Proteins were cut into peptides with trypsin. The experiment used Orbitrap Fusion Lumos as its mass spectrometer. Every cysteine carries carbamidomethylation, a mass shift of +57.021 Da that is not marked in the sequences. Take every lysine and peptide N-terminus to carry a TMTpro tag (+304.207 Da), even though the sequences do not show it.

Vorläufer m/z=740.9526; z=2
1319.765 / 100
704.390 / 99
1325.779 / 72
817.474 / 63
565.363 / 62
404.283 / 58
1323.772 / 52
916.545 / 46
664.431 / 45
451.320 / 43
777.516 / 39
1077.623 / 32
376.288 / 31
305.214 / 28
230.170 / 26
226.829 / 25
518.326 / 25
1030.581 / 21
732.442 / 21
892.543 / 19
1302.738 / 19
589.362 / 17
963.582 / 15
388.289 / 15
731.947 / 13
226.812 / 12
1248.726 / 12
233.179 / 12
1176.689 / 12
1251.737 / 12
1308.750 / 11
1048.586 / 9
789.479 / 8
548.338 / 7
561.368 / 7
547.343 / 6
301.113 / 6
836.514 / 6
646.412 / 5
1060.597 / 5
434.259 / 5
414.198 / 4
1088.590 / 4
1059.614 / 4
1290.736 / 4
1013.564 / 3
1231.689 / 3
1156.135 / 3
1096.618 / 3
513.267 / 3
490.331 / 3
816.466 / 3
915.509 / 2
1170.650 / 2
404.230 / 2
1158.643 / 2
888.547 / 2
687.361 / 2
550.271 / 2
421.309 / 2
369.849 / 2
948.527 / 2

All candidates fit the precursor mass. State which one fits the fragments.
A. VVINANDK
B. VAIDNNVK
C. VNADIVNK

It's C: VNADIVNK. The number of matched b and y ions is 4 for A, 6 for B and 14 for C.

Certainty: confident, 99%
Ions assigned: 301.113 [int. NAD], 305.214 [intact tag], 376.288 [a(1)], 404.283 [b(1)], 414.198 [int. NADI], 451.320 [y(1)], 490.331 [a(2)], 518.326 [b(2)], 548.338 [y(2)-NH3], 561.368 [a(3)], 565.363 [y(2)], 589.362 [b(3)], 664.431 [y(3)], 687.361 [b(4)-NH3], 704.390 [b(4)], 731.947 [p-H2O++], 732.442 [p-NH3++], 777.516 [y(4)], 789.479 [a(5)], 817.474 [b(5)], 888.547 [a(6)], 892.543 [y(5)], 916.545 [b(6)], 963.582 [y(6)], 1013.564 [b(7)-NH3], 1030.581 [b(7)], 1059.614 [y(7)-H2O], 1060.597 [y(7)-NH3], 1077.623 [y(7)]